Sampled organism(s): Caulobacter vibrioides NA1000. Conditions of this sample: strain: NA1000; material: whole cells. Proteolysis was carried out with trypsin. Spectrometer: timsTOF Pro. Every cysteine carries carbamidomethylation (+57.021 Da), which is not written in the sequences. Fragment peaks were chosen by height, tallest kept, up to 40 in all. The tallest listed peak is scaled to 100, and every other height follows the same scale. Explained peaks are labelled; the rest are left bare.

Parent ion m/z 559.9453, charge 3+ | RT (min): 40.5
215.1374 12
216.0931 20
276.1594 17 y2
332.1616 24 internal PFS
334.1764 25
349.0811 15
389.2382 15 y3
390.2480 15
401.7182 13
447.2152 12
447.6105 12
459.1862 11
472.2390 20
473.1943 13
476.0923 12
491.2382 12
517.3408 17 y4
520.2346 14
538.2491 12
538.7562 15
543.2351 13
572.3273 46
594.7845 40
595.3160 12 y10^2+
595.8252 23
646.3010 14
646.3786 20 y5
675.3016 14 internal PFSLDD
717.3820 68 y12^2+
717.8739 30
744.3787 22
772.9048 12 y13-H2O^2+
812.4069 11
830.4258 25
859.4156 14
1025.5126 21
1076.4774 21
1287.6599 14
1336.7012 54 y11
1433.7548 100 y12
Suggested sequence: DEPFSLDDLEKIEK
Estimated confidence: near certain
Elemental formula: C74H116N16O28
Monoisotopic mass: 1676.8145 Da
Explained intensity: 40%
Measured neutral mass: 1676.814 Da
Residues the ladder does not order: D1-E2, S5-L9, E13-K14